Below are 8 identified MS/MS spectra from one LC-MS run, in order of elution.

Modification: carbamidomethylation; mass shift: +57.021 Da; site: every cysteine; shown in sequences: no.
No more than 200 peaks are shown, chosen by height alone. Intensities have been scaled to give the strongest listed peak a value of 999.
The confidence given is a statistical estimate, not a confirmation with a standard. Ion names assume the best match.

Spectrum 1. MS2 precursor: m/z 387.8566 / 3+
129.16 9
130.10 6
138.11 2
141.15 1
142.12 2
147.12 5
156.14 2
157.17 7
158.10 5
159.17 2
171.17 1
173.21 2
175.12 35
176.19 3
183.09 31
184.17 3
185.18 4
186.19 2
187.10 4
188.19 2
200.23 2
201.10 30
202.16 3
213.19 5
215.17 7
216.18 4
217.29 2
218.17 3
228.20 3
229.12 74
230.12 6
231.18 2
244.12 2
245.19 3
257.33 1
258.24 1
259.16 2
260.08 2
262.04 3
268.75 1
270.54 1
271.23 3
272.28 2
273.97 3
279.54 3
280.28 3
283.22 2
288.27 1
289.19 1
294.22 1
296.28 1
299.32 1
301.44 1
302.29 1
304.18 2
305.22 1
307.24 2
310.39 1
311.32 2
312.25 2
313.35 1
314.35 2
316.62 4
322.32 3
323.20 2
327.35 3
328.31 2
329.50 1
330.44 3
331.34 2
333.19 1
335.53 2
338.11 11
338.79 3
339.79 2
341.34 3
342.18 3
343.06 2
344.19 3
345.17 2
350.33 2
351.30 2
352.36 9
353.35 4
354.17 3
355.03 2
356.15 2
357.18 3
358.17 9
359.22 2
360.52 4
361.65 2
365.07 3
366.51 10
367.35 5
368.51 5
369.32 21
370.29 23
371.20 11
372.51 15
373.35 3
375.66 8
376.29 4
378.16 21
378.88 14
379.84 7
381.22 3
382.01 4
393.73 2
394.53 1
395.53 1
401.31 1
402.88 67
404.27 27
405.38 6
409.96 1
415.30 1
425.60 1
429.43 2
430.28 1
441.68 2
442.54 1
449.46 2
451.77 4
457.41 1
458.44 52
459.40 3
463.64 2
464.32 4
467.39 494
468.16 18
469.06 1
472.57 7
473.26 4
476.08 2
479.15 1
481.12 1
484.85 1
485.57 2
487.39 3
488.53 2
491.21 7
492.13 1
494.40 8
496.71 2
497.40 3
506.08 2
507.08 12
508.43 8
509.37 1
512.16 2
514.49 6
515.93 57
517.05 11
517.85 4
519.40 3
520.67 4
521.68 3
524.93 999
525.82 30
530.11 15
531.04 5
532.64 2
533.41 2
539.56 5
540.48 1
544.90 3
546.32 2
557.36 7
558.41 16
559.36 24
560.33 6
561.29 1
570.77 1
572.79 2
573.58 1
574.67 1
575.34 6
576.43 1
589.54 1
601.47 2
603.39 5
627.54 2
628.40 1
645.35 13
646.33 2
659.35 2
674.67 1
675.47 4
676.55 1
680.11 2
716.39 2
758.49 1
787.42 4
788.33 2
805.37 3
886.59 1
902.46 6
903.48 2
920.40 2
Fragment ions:
404.27  y3
402.88  y6^2+
467.39  y7^2+
524.93  y8^2+
229.12  b2
458.44  y7-H2O^2+
515.93  y8-H2O^2+
405.38  y3 M+1
What it could be:
- LDEERDWAK, 99%
Modifications: none
Molecular formula: C50H76N14O18
Bonds covered: 4 of 8
Stretches of unproven order: E4-D6, W7-K9

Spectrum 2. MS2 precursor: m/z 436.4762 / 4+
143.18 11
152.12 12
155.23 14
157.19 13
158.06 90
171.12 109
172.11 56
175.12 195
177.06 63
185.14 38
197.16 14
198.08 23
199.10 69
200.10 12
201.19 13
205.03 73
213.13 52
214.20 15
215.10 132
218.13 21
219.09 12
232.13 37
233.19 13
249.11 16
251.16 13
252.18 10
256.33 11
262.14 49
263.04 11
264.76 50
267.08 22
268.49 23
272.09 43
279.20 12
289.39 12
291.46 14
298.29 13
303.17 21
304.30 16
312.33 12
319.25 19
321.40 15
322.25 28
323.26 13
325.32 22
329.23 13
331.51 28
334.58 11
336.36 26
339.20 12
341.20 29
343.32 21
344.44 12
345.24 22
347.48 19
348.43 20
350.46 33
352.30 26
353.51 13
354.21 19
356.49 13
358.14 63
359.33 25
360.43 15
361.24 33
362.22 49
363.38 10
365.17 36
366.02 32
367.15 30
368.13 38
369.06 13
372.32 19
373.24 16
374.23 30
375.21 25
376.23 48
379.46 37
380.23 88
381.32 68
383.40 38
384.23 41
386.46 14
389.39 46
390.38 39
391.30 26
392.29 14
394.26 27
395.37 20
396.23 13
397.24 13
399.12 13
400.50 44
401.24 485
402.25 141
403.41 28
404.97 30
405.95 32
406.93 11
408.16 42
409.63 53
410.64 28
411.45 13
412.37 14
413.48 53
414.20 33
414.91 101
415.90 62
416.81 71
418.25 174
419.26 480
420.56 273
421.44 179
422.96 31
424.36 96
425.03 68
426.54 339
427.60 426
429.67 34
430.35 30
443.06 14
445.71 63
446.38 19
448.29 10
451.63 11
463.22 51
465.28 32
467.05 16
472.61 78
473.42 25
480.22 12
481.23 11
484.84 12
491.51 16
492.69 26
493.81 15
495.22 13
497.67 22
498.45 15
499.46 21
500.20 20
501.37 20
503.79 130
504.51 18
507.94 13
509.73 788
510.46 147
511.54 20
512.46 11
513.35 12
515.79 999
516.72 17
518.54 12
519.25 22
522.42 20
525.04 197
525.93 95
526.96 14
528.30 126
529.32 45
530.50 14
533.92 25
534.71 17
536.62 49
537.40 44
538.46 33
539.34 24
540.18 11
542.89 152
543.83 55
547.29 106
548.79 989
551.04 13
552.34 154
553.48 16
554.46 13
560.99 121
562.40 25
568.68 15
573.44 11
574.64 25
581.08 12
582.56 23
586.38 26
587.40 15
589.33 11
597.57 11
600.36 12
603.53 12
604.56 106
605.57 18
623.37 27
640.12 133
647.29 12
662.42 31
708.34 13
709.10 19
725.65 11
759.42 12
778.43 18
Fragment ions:
175.12  y1
272.09  y2
662.42  y5
510.46  y8^2+
560.99  y9^2+
604.56  y10^2+
640.12  y11^2+
515.79  y13^3+
548.79  y14^3+
199.10  b2
465.28  b4
623.37  b6
427.60  b8^2+
158.06  y1-NH3
418.25  b8-H2O^2+
171.12  a2
What it could be:
- VVEHASTEEVFSRPR, 99%
Modifications: none
Molecular formula: C75H119N23O25
Bonds covered: 10 of 14
Stretches of unproven order: E3-H4, E9-V10, F11-R13

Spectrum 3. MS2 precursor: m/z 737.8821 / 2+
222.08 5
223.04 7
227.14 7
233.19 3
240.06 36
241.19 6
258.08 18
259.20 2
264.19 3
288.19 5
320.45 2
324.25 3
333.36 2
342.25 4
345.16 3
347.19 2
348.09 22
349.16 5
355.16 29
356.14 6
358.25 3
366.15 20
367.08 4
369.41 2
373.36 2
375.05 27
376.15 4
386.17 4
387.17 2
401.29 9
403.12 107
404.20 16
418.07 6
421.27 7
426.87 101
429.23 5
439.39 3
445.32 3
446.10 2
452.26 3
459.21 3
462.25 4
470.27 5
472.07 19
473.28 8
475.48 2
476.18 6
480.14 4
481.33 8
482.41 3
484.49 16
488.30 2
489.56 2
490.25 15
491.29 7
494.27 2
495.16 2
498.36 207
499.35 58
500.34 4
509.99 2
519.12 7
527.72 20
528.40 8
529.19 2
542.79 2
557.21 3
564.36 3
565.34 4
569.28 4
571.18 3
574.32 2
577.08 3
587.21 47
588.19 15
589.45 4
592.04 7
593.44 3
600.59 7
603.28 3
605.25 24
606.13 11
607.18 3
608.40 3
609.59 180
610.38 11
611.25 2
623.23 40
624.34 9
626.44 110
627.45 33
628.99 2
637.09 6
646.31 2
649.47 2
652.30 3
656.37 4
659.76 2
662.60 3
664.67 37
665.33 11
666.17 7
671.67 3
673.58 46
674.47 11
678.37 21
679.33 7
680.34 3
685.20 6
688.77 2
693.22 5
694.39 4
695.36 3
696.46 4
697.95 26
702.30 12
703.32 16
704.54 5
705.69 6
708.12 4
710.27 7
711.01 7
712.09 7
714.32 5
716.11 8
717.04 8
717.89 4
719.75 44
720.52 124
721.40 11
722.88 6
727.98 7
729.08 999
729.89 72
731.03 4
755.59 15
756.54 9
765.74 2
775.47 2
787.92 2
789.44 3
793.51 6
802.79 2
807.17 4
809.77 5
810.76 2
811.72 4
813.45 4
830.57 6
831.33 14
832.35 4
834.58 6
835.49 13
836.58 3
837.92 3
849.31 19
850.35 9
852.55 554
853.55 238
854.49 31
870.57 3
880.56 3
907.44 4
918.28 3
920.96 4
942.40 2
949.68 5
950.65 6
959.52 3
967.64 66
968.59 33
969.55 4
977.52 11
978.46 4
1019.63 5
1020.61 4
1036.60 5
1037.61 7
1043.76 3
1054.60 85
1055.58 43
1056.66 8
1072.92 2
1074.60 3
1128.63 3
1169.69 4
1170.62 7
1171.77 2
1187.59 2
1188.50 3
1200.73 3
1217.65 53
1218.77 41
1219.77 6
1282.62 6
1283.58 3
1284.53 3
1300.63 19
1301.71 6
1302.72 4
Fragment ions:
498.36  y4
626.44  y5
852.55  y7
426.87  y7^2+
967.64  y8
1054.60  y9
1217.65  y10
609.59  y10^2+
673.58  y11^2+
623.23  b5
240.06  b2-H2O
403.12  b3-H2O
605.25  b5-H2O
729.08  parent-H2O^2+
499.35  y4 M+1
606.13  b5-H2O M+1
624.34  b5 M+1
627.45  y5 M+1
853.55  y7 M+1
968.59  y8 M+1
1055.58  y9 M+1
1218.77  y10 M+1
What it could be:
- EQYSDPEKPILR, 99%
Modifications: none
Molecular formula: C65H103N17O22
Bonds covered: 7 of 11
Stretches of unproven order: P6-E7, P9-R12

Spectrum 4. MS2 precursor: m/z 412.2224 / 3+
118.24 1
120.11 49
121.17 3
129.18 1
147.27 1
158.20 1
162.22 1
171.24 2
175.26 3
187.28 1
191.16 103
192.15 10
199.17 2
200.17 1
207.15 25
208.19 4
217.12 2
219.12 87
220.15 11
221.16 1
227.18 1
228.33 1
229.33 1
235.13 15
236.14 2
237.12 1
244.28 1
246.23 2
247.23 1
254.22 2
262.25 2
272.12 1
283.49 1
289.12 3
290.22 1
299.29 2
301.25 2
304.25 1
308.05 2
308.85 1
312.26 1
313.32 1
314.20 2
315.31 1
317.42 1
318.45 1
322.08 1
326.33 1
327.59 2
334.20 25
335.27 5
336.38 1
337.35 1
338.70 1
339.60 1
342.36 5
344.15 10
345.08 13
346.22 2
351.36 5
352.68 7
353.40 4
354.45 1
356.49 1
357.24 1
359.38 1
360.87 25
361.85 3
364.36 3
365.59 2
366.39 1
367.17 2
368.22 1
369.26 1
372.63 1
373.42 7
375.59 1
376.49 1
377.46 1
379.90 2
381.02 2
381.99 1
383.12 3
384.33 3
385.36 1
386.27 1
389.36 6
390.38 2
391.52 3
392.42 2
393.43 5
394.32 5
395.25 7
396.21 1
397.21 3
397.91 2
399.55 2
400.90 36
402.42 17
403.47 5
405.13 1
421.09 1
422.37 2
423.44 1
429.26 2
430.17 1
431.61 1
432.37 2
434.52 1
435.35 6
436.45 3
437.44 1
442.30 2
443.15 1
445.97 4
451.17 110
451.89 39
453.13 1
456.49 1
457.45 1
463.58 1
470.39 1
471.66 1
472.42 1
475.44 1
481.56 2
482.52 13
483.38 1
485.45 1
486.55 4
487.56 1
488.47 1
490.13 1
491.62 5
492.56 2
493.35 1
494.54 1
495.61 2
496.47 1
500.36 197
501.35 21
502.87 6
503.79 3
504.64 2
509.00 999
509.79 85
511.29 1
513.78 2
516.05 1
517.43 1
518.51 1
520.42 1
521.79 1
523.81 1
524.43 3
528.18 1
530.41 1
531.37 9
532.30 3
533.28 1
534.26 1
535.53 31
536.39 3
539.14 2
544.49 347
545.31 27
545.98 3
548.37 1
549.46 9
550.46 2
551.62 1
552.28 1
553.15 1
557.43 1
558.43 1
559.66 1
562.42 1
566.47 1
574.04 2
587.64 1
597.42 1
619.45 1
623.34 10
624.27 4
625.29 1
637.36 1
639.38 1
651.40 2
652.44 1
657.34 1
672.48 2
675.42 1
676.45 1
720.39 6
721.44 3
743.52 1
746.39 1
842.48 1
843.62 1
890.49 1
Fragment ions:
400.90  y7^2+
451.17  y8^2+
509.00  y9^2+
544.49  y10^2+
219.12  b2
334.20  b3
535.53  y10-H2O^2+
191.16  a2
What it could be:
- FADTLRGEVAR, 99%
Modifications: none
Molecular formula: C53H87N17O17
Bonds covered: 4 of 10
Stretches of unproven order: L5-R11

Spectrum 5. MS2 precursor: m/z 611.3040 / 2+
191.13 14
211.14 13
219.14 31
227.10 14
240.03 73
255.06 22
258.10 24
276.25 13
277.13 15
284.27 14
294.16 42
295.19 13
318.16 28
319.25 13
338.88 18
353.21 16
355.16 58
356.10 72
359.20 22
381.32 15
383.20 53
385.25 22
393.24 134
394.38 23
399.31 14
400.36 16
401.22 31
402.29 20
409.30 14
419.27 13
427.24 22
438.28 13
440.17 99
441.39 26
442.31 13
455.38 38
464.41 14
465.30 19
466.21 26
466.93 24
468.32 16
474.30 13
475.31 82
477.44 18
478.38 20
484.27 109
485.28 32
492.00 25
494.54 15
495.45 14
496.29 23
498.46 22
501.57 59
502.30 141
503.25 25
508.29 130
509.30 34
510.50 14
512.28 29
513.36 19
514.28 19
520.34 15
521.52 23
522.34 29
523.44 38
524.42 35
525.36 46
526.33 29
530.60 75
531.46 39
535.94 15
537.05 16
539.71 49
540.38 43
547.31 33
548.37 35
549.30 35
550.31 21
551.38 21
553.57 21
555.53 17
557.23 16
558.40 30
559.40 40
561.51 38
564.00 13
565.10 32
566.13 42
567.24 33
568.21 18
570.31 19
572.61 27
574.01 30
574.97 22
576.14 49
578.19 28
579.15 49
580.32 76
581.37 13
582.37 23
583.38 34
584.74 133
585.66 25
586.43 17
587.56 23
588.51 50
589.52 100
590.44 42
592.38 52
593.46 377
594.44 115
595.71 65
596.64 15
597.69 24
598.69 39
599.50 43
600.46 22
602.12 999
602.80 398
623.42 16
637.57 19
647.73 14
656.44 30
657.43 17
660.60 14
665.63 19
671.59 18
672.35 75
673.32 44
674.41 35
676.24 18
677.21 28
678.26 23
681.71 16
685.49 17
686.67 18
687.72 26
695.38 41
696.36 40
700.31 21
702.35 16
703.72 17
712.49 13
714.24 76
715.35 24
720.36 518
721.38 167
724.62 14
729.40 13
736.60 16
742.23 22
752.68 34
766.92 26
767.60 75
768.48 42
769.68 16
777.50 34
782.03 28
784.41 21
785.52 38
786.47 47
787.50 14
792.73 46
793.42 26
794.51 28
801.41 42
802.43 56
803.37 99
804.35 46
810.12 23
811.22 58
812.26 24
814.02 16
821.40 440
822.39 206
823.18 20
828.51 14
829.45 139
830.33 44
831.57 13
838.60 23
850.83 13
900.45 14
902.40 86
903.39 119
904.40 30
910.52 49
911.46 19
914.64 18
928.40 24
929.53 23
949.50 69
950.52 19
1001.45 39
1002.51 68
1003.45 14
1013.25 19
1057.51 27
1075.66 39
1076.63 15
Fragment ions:
294.16  y2
393.24  y3
508.29  y4
720.36  y6
821.40  y7
949.50  y8
475.31  y8^2+
401.22  b3
502.30  b4
714.24  b6
829.45  b7
928.40  b8
803.37  y7-H2O
255.06  b2-H2O
383.20  b3-H2O
484.27  b4-H2O
1057.51  b9-H2O
602.12  parent-H2O^2+
394.38  y3 M+1
503.25  b4 M+1
509.30  y4 M+1
715.35  b6 M+1
721.38  y6 M+1
822.39  y7 M+1
830.33  b7 M+1
950.52  y8 M+1
What it could be:
- (+42.01)-TEKTPDDVFK, 99%
Modifications: acetylation on the N-terminus
Molecular formula: C54H84N12O20
Bonds covered: 6 of 9
Stretches of unproven order: T1-E2, P5-D6, F9-K10

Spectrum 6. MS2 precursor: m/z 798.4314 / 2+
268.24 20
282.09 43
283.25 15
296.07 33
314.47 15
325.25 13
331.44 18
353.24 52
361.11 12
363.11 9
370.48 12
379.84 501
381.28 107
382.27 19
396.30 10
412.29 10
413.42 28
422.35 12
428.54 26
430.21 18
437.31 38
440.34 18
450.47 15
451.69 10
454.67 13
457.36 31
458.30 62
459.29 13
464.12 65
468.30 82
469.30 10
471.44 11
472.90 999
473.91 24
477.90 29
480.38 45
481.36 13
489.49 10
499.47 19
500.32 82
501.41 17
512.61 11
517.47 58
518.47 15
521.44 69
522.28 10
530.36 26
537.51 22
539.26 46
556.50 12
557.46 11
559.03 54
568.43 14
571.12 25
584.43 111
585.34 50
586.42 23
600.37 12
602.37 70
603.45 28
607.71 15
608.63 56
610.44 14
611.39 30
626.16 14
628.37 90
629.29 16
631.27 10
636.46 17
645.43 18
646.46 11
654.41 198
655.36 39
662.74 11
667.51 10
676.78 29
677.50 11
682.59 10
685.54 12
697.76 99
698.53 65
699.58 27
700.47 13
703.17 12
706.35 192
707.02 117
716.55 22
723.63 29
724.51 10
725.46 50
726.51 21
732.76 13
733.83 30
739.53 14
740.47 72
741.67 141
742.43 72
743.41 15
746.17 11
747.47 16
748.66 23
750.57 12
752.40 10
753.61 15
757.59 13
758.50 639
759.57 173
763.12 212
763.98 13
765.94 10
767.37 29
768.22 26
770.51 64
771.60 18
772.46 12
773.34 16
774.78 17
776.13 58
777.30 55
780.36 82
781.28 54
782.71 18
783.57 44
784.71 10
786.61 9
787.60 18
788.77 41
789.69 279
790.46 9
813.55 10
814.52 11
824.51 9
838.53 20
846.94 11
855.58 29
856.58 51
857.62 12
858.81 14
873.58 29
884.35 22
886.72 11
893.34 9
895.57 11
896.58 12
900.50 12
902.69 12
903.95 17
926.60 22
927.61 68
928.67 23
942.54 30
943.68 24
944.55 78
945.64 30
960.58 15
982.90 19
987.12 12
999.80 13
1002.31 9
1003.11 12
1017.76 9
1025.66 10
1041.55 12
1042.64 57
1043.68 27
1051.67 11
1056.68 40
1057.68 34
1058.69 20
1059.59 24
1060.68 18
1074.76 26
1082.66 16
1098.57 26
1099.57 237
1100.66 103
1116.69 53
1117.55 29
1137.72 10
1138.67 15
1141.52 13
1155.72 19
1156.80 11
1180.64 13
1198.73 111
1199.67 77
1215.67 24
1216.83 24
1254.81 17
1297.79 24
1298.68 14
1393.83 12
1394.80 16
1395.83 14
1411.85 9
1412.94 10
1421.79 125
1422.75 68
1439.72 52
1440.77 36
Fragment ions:
517.47  y4
758.50  y6
873.58  y7
944.55  y8
472.90  y8^2+
1059.59  y9
1116.69  y10
1215.67  y11
282.09  b3
381.28  b4
480.38  b5
537.51  b6
838.53  b9
1421.79  b14
500.32  y4-NH3
628.37  y5-NH3
740.47  y6-H2O
855.58  y7-H2O
856.58  y7-NH3
926.60  y8-H2O
927.61  y8-NH3
1042.64  y9-NH3
1098.57  y10-H2O
1099.57  y10-NH3
1198.73  y11-NH3
1297.79  y12-NH3
353.24  a4
706.35  y13^2+ or b8-NH3
741.67  y6-NH3 or y14^2+
789.69  parent-H2O^2+
382.27  b4 M+1
481.36  b5 M+1
501.41  y4-NH3 M+1
518.47  y4 M+1
629.29  y5-NH3 M+1
759.57  y6 M+1
857.62  y7-NH3 M+1
928.67  y8-NH3 M+1
945.64  y8 M+1
1043.68  y9-NH3 M+1
1060.68  y9 M+1
1100.66  y10-NH3 M+1
1117.55  y10 M+1
1199.67  y11-NH3 M+1
1298.68  y12-NH3 M+1
1422.75  b14 M+1
What it could be:
- (+42.01)-AAPVVGDADLQSVRR, 99%
Modifications: acetylation on the N-terminus
Molecular formula: C67H114N22O23
Bonds covered: 9 of 14
Stretches of unproven order: A1-P3, L10-Q11, S12-R14

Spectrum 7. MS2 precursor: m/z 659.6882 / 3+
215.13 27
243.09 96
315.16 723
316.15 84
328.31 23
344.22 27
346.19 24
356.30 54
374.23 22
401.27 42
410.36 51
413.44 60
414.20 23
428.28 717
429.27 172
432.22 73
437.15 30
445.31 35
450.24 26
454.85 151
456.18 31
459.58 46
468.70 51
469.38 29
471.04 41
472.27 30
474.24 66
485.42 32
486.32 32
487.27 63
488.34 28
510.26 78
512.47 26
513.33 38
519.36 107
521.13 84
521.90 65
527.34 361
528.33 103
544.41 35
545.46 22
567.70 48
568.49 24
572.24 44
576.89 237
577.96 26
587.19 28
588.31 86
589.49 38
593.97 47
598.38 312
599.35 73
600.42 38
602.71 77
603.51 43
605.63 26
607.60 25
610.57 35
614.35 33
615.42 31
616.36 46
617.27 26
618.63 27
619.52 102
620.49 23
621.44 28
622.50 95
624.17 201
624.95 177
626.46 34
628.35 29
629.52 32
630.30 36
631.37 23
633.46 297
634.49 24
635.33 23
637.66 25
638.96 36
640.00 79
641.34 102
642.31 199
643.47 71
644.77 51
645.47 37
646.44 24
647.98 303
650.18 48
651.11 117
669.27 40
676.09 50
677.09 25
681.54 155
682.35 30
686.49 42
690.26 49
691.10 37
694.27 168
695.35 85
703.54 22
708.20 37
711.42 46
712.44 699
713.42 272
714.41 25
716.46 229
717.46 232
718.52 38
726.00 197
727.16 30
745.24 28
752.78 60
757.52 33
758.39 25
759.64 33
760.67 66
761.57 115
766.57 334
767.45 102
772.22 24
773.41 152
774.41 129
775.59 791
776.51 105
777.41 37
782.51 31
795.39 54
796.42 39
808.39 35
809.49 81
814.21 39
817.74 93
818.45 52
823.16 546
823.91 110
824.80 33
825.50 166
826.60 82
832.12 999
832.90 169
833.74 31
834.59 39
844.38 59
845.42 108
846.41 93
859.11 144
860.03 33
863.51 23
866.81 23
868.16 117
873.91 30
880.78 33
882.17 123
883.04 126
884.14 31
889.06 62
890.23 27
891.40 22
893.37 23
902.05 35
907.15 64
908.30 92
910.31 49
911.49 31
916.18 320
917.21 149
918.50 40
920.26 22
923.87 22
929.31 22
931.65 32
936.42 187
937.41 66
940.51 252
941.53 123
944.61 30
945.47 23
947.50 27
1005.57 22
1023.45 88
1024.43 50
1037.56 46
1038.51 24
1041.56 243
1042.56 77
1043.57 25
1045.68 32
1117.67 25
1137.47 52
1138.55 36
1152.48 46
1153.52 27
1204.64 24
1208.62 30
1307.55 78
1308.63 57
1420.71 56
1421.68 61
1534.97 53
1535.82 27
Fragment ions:
315.16  y3
428.28  y4
527.34  y5
598.38  y6
712.44  y7
825.50  y8
940.51  y9
1041.56  y10
1204.64  y11
868.16  y17^2+
243.09  b3
487.27  b5
588.31  b6
716.46  b8
773.41  b9
936.42  b10
1037.56  b11
519.36  b11^2+
1152.48  b12
576.89  b12^2+
633.46  b13^2+
726.00  b15^2+
775.59  b16^2+
832.12  b17^2+
916.18  b19^2+
622.50  y12-H2O^2+
859.11  y17-H2O^2+
681.54  b14-H2O^2+
766.57  b16-H2O^2+
823.16  b17-H2O^2+
429.27  y4 M+1
488.34  b5 M+1
528.33  y5 M+1
589.49  b6 M+1
599.35  y6 M+1
713.42  y7 M+1
826.60  y8 M+1
937.41  b10 M+1
941.53  y9 M+1
1038.51  b11 M+1
1042.56  y10 M+1
1153.52  b12 M+1
What it could be:
- GGKPFTGAGYTDINAVLPAK, 99%
Modifications: none
Molecular formula: C90H141N23O27
Bonds covered: 14 of 19
Stretches of unproven order: G1-K3, P4-F5, G7-A8, P18-A19

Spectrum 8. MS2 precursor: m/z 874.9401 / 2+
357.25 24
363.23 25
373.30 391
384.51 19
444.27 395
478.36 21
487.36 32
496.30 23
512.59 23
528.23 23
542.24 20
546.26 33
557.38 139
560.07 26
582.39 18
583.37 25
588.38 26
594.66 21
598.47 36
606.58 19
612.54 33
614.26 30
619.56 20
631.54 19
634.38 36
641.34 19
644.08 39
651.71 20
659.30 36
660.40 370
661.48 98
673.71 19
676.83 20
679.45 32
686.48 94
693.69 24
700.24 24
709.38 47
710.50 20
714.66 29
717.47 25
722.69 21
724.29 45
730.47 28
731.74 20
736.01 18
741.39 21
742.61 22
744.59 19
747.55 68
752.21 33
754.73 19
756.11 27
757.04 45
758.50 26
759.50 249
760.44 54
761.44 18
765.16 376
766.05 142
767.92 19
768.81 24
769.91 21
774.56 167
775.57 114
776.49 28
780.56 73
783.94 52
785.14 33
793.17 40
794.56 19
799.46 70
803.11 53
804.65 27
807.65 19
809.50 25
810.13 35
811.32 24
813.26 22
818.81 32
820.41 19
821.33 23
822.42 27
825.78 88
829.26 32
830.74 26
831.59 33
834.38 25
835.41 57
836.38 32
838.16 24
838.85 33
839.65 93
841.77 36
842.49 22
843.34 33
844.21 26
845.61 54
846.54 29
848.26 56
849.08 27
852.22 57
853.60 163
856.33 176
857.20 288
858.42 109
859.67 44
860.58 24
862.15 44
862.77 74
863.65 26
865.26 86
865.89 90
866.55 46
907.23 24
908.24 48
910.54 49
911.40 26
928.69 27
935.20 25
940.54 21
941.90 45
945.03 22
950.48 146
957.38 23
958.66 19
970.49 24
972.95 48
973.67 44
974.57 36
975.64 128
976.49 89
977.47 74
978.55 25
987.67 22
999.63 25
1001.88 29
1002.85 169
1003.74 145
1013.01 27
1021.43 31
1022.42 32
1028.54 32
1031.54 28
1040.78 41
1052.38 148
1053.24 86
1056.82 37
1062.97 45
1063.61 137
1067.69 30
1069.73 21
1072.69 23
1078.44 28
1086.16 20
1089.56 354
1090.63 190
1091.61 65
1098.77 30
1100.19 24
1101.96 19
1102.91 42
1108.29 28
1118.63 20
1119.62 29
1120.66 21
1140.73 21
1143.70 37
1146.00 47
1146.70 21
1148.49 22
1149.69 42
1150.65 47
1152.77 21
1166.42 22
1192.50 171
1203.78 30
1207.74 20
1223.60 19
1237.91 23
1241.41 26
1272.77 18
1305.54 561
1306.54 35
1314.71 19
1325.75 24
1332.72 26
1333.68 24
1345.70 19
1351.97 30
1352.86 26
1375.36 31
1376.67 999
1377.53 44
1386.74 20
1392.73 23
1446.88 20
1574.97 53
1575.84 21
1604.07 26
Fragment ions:
373.30  y3
444.27  y4
557.38  y5
686.48  y6
799.46  y7
1143.70  y10
821.33  b7
950.48  b8
1063.61  b9
1192.50  b10
1305.54  b11
1376.67  b12
910.54  y8-H2O
588.38  b5-H2O
865.89  parent-H2O^2+
911.40  y8-H2O M+1
1306.54  b11 M+1
1377.53  b12 M+1
What it could be:
- (+42.01)-M(+15.99)ITTTSQEIELAPTR, 99%
Modifications: acetylation on the N-terminus and oxidation on M1
Molecular formula: C73H125N19O28S
Bonds covered: 7 of 14
Stretches of unproven order: M1-T5, S6-Q7, P13-R15

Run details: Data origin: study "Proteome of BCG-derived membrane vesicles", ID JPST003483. The specimen is from Mycobacterium tuberculosis variant bovis BCG. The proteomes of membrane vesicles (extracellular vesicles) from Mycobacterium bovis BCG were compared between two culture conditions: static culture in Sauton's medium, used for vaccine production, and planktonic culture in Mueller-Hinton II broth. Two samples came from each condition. The digesting enzyme was trypsin. Data were collected on LTQ Orbitrap Velos Pro. Low-resolution MS/MS; allow 0.5 m/z on fragment masses.